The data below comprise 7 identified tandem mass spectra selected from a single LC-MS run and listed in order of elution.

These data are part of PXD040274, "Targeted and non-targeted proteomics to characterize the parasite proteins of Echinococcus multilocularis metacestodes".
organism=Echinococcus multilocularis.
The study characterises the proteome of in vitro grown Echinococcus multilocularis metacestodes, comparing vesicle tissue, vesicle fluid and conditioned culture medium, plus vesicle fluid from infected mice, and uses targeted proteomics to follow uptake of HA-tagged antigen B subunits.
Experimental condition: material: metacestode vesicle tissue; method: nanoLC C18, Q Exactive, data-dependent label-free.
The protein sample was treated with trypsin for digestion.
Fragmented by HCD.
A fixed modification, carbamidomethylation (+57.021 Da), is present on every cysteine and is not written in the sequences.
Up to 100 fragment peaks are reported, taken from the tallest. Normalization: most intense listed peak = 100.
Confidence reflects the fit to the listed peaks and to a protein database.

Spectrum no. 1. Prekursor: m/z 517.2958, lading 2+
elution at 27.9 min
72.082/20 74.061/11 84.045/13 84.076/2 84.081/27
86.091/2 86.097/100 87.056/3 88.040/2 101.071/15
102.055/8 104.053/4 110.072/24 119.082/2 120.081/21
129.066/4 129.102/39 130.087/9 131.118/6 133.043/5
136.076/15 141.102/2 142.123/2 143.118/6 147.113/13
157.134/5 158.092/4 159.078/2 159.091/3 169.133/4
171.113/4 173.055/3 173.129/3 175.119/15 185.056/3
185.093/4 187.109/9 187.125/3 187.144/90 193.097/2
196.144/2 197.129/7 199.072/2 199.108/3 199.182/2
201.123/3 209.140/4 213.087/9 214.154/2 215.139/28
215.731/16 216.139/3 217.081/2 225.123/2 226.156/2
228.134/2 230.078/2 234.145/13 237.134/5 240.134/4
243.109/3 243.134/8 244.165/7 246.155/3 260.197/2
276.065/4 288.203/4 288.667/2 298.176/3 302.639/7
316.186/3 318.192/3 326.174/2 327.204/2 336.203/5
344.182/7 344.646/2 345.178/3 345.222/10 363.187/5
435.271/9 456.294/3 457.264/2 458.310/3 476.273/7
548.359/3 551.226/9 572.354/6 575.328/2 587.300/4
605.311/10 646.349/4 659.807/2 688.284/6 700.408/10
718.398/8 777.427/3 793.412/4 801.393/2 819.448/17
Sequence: TLTLELESK
ID confidence: very likely
Modifications: none | Chemical formula: C45H80N10O17 | Calculated mass: 1032.5703 Da | Bond coverage: 7 of 8 | Source protein: Tropomyosin 2 (tpm2, B8ZWJ6)
Marked peaks:
a1: 74.061
E-H2O immonium: 84.045
K-NH3 immonium: 84.081
L/I immonium: 86.097
E immonium: 102.055
y1-H2O: 129.102
y1-NH3: 130.087
y1: 147.113
a2: 187.144
b2-H2O: 197.129
int ES-H2O: 199.072
b2: 215.139
int ES: 217.081
int LE-H2O: 225.123
y2: 234.145
int LE: 243.134
b3-H2O: 298.176
b3: 316.186
int TLE-H2O: 326.174
int TLE: 344.182
y3-H2O: 345.178
y3: 363.187
int LTLE: 457.264
y4: 476.273
y5-H2O: 587.300
y5: 605.311
y6: 718.398
y7: 819.448

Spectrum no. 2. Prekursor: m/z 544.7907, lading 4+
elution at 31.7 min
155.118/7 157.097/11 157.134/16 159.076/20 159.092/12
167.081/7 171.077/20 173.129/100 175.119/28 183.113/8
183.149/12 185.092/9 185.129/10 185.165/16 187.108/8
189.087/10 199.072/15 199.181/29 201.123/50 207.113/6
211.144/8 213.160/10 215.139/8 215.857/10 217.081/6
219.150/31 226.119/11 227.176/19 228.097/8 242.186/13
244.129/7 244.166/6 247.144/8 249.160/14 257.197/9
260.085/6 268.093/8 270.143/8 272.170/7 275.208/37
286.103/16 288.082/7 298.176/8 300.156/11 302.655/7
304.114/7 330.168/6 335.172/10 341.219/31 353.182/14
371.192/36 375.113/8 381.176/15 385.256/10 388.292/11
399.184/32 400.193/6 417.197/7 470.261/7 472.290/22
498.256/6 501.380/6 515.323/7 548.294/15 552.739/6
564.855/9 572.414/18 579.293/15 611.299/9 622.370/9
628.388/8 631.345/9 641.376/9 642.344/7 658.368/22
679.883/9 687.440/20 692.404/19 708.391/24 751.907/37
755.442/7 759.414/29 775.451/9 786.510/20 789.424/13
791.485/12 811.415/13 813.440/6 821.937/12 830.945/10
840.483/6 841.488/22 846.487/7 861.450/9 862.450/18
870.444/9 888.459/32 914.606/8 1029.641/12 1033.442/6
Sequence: ESSLVGTSGDDVDKVDALIKK
ID confidence: near certain
Modifications: none | Chemical formula: C92H158N24O36 | Calculated mass: 2175.1271 Da | Bond coverage: 17 of 20 | Source protein: Spectrin alpha actinin (EmuJ_000151600, A0A087VZH0)
Marked peaks:
a2: 189.087
b2-H2O: 199.072
b2: 217.081
y2-H2O: 257.197
y2: 275.208
b3-H2O: 286.103
int GDD: 288.082
int DAL: 300.156
b3: 304.114
int SGDD: 375.113
y3: 388.292
b4-H2O: 399.184
b4: 417.197
b5-H2O: 498.256
y4: 501.380
y9^2+: 515.323
y10^2+: 564.855
y5: 572.414
y11^2+: 622.370
y12^2+: 679.883
y6: 687.440
y13^2+: 708.391
y14^2+: 751.907
y7: 786.510
y16-H2O^2+: 821.937
y16^2+: 830.945
y8: 914.606
y9: 1029.641
Likely interfering peptide: SLETWSPLR (2+, m/z 544.79): y1 175.119, b2 201.123, b3 330.168, y3 385.256, y4 472.290, y5 658.368, y6 759.414, y7 888.459

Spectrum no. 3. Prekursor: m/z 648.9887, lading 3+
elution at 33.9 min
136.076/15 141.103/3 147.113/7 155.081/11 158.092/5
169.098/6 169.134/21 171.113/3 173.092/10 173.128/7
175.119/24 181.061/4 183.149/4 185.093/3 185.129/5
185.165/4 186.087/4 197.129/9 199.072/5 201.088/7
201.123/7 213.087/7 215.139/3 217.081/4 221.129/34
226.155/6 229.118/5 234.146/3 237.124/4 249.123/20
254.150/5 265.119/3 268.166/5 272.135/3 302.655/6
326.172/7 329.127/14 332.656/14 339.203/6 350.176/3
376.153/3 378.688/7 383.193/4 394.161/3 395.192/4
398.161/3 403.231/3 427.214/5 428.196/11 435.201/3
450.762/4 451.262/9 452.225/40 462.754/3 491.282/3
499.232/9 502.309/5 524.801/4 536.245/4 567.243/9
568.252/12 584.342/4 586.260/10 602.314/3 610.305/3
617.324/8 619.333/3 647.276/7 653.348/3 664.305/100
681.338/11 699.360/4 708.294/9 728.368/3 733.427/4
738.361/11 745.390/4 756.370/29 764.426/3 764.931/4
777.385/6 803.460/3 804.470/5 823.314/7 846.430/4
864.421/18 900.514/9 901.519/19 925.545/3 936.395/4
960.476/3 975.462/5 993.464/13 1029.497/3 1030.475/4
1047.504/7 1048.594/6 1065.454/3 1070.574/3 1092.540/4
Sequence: CPAVASIGPVESLPDYNR
ID confidence: near certain
Modifications: only the fixed ones | Chemical formula: C84H133N23O28S | Calculated mass: 1943.9411 Da | Bond coverage: 12 of 17 | Source protein: Mitochondrial-processing peptidase subunit beta (EmuJ_000113700, A0A087VZ00)
Marked peaks:
Y immonium: 136.076
int PA-CO: 141.103
int GP: 155.081
y1-NH3: 158.092
int PA: 169.098
int PV-CO: 169.134
int AV: 171.113
int SI-CO: 173.128
y1: 175.119
int PD-CO: 185.093
int PV: 197.129
int ES-H2O: 199.072
int SI: 201.123
int PD: 213.087
int ES: 217.081
int VE: 229.118
int GPV: 254.150
int PAV: 268.166
y2-NH3: 272.135
int PVE: 326.172
b3: 329.127
y5^2+: 332.656
int PAVA: 339.203
int PDY: 376.153
int GPVE: 383.193
b4: 428.196
y3-NH3: 435.201
y3: 452.225
b5: 499.232
b6-H2O: 568.252
b6: 586.260
y5-NH3: 647.276
y5: 664.305
b7-H2O: 681.338
b8-H2O: 738.361
b8: 756.370
y6: 777.385
y7: 864.421
y8: 993.464
y9: 1092.540

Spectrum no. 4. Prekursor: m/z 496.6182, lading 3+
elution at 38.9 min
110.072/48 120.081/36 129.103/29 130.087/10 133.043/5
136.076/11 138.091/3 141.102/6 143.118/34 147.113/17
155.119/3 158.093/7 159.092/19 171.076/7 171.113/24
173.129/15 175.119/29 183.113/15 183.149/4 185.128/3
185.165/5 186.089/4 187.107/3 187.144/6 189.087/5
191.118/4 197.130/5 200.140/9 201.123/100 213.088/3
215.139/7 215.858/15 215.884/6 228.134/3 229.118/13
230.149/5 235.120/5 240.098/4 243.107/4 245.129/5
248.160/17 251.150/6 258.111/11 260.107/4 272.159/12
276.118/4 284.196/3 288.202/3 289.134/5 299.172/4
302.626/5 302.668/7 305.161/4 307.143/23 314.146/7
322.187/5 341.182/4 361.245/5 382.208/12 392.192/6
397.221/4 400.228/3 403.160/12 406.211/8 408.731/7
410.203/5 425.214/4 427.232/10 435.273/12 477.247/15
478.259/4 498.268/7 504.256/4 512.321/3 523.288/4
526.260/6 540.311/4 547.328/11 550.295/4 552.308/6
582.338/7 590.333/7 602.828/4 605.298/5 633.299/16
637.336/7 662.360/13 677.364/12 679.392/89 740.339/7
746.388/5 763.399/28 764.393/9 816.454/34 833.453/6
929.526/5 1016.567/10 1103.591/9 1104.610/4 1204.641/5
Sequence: LGITSSIHPFFLR
ID confidence: near certain
Modifications: none | Chemical formula: C71H110N18O17 | Calculated mass: 1486.8296 Da | Bond coverage: 11 of 12 | Source protein: Translation initiation factor eIF2B subunit delta (A0A068Y852)
Marked peaks:
H immonium: 110.072
F immonium: 120.081
a2: 143.118
y1-NH3: 158.093
b2: 171.113
y1: 175.119
int TSS-H2O: 258.111
int GIT: 272.159
int TSS: 276.118
b3: 284.196
y2: 288.202
y6^2+: 408.731
int SSIH: 425.214
y3: 435.273
y9^2+: 552.308
y4: 582.338
y10^2+: 602.828
y5-NH3: 662.360
y5: 679.392
y6: 816.454
y7: 929.526
y8: 1016.567
y9: 1103.591
y10: 1204.641
Likely interfering peptide: LGANAILGVSLAVCK (3+, m/z 495.95): y1 147.113, y2 307.143, y3 406.211, b5 427.232, y4 477.247, b6 540.311, y5 590.333, y6 677.364, y8 833.453

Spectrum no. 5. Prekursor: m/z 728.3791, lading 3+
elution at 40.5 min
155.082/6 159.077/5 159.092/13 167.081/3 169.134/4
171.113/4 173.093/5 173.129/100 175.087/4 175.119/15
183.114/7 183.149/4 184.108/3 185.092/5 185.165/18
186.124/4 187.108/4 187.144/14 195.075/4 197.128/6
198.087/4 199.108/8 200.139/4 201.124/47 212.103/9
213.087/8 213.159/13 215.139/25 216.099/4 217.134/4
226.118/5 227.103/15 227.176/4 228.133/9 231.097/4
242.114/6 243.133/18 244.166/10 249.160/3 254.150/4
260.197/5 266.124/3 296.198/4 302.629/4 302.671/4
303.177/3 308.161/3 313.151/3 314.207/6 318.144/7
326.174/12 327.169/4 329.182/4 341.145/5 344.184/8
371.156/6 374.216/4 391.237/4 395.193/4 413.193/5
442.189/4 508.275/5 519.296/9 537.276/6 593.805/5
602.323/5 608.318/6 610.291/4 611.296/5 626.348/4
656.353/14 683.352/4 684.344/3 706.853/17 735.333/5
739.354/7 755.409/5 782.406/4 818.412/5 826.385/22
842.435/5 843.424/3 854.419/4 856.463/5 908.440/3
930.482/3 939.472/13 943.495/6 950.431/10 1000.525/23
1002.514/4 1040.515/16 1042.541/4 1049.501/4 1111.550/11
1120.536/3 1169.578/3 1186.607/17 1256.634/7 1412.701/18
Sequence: SIIETLNPEWGSTVHQMLK
ID confidence: near certain
Modifications: none | Chemical formula: C97H155N25O30S | Calculated mass: 2182.1092 Da | Bond coverage: 11 of 18 | Source protein: BTB:POZ domain containing protein (EmuJ_000201500, A0A087W0V9)
Marked peaks:
W immonium: 159.092
a2: 173.129
b2-H2O: 183.114
b2: 201.124
y2: 260.197
b3-H2O: 296.198
b3: 314.207
int TLN: 329.182
int NPE: 341.145
int IET: 344.184
y3: 391.237
y4: 519.296
y10^2+: 593.805
y5: 656.353
y12^2+: 706.853
y7: 856.463
y8: 943.495
y9: 1000.525
y10-NH3: 1169.578
y10: 1186.607
y12: 1412.701

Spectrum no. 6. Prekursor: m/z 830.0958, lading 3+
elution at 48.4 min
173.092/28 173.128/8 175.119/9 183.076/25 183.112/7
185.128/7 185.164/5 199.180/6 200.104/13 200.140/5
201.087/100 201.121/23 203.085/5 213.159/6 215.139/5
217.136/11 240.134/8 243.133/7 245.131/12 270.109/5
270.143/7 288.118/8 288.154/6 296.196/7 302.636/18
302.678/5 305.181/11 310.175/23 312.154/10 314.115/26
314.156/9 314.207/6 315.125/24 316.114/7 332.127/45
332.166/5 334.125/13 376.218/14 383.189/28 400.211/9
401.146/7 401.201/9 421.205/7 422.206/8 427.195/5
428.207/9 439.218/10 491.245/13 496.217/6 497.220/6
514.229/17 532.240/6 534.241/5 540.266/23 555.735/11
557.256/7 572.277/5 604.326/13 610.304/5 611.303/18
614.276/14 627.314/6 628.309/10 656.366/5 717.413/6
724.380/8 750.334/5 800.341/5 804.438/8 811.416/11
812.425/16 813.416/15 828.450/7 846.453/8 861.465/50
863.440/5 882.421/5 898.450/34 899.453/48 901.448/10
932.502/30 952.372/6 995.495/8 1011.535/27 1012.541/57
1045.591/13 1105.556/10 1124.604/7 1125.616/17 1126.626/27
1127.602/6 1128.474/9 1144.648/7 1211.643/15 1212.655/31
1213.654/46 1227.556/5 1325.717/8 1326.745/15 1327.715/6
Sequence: AQDIEAGDGTTSVVVLAGSLLDASAK
ID confidence: near certain
Modifications: none | Chemical formula: C105H178N28O41 | Calculated mass: 2487.2704 Da | Bond coverage: 15 of 25 | Source protein: T-complex protein 1 subunit delta (EmuJ_000909400, A0A068YGI4)
Marked peaks:
b2-NH3: 183.076
b2: 200.104
y2-H2O: 200.140
y2-NH3: 201.121
y3-NH3: 288.154
int SLL-H2O: 296.196
y3: 305.181
int SLL: 314.207
b3: 315.125
y4: 376.218
b4: 428.207
y5: 491.245
b5: 557.256
y6: 604.326
y7: 717.413
b8: 800.341
y8: 804.438
y9: 861.465
y10: 932.502
y11: 1045.591
b12-H2O: 1128.474
y12: 1144.648
b13-H2O: 1227.556

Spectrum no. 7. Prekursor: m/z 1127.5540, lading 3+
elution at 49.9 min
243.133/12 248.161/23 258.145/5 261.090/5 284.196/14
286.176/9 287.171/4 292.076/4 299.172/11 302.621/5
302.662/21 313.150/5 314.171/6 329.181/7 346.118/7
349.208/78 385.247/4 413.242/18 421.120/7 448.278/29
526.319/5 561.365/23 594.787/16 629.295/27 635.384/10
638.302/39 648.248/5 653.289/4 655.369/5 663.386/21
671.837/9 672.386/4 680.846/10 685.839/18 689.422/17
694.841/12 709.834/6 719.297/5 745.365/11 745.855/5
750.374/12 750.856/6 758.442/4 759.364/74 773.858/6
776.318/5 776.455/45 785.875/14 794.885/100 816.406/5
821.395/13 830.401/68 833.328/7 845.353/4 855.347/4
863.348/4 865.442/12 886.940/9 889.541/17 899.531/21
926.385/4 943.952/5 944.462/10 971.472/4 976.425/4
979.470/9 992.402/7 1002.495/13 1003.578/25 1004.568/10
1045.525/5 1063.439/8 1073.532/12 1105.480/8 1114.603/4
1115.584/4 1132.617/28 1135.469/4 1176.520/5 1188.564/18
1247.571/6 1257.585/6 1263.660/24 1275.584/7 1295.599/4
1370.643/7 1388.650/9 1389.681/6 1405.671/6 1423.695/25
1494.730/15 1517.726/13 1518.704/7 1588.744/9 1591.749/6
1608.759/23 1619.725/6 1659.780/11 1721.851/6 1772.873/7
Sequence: GLLELHSDHADSLEAAINACMENLSQLVTTK
ID confidence: near certain
Modifications: only the fixed ones | Chemical formula: C142H234N40O51S2 | Calculated mass: 3379.6388 Da | Bond coverage: 26 of 30 | Source protein: Hypothetical transcript (EmuJ_000097300, A0A087VYE7)
Marked peaks:
int LE: 243.133
y2: 248.161
int ME: 261.090
b3: 284.196
int CM: 292.076
int AIN: 299.172
int LEA: 314.171
int LSQ: 329.181
int NAC: 346.118
y3: 349.208
a4: 385.247
b4: 413.242
int CME: 421.120
y4: 448.278
b5: 526.319
y5: 561.365
b11^2+: 594.787
b12-H2O^2+: 629.295
a6: 635.384
b12^2+: 638.302
b6: 663.386
y6-NH3: 672.386
b13-H2O^2+: 685.839
y6: 689.422
b13^2+: 694.841
b14-H2O^2+: 750.374
y7-H2O: 758.442
b14^2+: 759.364
y7: 776.455
b15-H2O^2+: 785.875
b15^2+: 794.885
b16-H2O^2+: 821.395
b16^2+: 830.401
b8: 865.442
b17^2+: 886.940
y8: 889.541
b18^2+: 943.952
b18^2+ iso1: 944.462
b19^2+: 979.470
b9: 1002.495
y9: 1003.578
b10: 1073.532
y10-H2O: 1114.603
y10-NH3: 1115.584
y10: 1132.617
b11: 1188.564
b12-H2O: 1257.585
y11: 1263.660
b12: 1275.584
b13-H2O: 1370.643
y12-H2O: 1405.671
y12: 1423.695
y13: 1494.730
b14: 1517.726
b15: 1588.744
y14-NH3: 1591.749
y14: 1608.759
b16: 1659.780
y15: 1721.851
b17: 1772.873